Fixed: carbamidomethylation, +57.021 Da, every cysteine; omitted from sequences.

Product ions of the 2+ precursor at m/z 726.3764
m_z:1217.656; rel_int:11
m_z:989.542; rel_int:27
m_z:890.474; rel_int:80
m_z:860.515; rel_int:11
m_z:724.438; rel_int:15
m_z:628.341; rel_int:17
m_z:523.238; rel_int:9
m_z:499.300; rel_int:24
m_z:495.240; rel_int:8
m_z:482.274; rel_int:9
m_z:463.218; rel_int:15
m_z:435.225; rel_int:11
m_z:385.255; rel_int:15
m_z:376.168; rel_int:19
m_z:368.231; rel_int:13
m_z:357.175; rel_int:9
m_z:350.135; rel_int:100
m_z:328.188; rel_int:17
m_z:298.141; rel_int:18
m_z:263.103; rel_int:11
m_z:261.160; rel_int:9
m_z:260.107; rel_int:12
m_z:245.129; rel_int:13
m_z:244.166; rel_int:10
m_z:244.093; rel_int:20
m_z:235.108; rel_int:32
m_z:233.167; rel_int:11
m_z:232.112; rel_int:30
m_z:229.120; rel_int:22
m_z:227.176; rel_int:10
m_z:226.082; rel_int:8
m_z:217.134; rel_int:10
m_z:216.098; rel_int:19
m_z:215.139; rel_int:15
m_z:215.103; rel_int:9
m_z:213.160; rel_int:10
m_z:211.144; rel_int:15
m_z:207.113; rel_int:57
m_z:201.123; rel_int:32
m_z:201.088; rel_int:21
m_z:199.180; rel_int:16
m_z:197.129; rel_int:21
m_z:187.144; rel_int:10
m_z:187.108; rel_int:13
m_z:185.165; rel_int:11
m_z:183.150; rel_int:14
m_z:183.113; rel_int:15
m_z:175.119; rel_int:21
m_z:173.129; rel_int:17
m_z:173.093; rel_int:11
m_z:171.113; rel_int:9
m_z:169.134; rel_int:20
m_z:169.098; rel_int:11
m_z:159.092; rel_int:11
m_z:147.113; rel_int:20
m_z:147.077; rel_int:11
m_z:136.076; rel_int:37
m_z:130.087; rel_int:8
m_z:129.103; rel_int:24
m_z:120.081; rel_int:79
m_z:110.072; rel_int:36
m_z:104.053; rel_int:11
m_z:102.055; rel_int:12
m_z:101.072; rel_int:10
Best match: SFDLVYVENPIR, about even; alternatively SFDIVYVENPIR, about even
The I/L forms fit the peaks equally well.
Observed mass: 1450.738 Da
Annotated peaks, taking the likeliest candidate:
m/z 350.135: b3
m/z 890.474: y7
m/z 120.081: imm(F)
m/z 207.113: a2
m/z 136.076: imm(Y)
m/z 201.123: internal DL-CO
m/z 235.108: b2
m/z 989.542: y8
m/z 499.300: y4
m/z 229.120: internal DL
m/z 175.119: y1
m/z 244.093: internal EN
m/z 216.098: internal EN-CO
m/z 628.341: y5
m/z 328.188: internal DLV
m/z 385.255: y3
m/z 463.218: b4
m/z 211.144: internal PI
m/z 183.150: internal PI-CO
m/z 368.231: y3-NH3
m/z 102.055: imm(E)
m/z 435.225: a4
m/z 1217.656: y10
m/z 185.165: internal LV-CO
m/z 263.103: internal FD
m/z 213.160: internal LV
m/z 482.274: y4-NH3
m/z 226.082: internal EN-H2O

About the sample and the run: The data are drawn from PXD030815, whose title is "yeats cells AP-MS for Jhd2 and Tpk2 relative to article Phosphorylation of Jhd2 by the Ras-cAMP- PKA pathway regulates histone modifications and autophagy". Sample source (organism): Saccharomyces cerevisiae. Yeast grown in YPD to OD600 1.0; bead-beater lysis; anti-FLAG or IgG bead pull-down of tagged bait; on-bead reduction, alkylation, trypsin digestion; C18 desalting; nanoLC (PepMap C18, 70 min gradient) on Q Exactive HF, DDA; Proteome Discoverer search with phosphosites. The sample: material: affinity-purified protein complexes from cell lysate; medium: YPD rich medium; time: grown to OD600 1.0; extract: anti-FLAG or IgG bead affinity purification, on-bead trypsin digest. The protein sample was treated with trypsin for digestion. Spectra were recorded on Q Exactive HF using HCD fragmentation.